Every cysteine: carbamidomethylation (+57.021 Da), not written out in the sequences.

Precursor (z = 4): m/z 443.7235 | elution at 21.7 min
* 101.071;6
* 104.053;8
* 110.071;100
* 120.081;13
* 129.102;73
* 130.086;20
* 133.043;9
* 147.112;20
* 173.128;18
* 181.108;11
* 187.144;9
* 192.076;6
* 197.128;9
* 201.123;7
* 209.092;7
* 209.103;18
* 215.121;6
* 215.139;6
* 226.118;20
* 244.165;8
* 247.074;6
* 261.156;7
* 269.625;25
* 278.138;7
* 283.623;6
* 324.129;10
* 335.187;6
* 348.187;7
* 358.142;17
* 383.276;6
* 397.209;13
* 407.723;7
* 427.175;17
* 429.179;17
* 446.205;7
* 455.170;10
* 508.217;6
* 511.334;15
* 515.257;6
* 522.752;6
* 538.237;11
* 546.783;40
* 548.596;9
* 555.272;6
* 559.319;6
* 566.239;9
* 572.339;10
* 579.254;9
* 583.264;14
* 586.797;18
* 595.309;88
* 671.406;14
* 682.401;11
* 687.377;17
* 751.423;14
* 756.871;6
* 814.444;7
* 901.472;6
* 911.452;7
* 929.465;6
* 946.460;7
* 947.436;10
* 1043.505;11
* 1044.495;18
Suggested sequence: KMDAHPPRLFACSNK
ID confidence: 0.99
Error: -0.5 ppm
Explained intensity: 63%
Cleavages seen: 10 of 14
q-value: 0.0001
Labelled peaks:
immonium M: 104.053
immonium H: 110.071
immonium F: 120.081
y1-18: 129.102
y1-17: 130.086
immonium C(cam): 133.043
y1: 147.112
AH-28 internal: 181.108
AH internal: 209.103
MD internal: 247.074
y2: 261.156
b5-17^2: 283.623
DAH internal: 324.129
y3: 348.187
b3-17: 358.142
y10^3: 397.209
b4-17: 429.179
b4: 446.205
MDAH internal: 455.170
y4: 508.217
y9^2: 546.783
y14^3: 548.596
a5: 555.272
b5-17: 566.239
y5: 579.254
b5: 583.264
y10-17^2: 586.797
y10^2: 595.309
PPRLFA internal: 682.401
y13^2: 756.871

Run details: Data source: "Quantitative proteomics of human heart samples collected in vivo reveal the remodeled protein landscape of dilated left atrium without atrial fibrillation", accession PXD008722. The sample was obtained from Homo sapiens. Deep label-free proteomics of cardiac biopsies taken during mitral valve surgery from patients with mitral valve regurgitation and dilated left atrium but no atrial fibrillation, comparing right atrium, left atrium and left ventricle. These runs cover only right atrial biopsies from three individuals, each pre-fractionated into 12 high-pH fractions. Sample conditions: material: right atrium biopsy; clinical group: mitral valve regurgitation; fraction: 3. Proteolysis was carried out with trypsin. Spectra were recorded on Q Exactive using HCD fragmentation.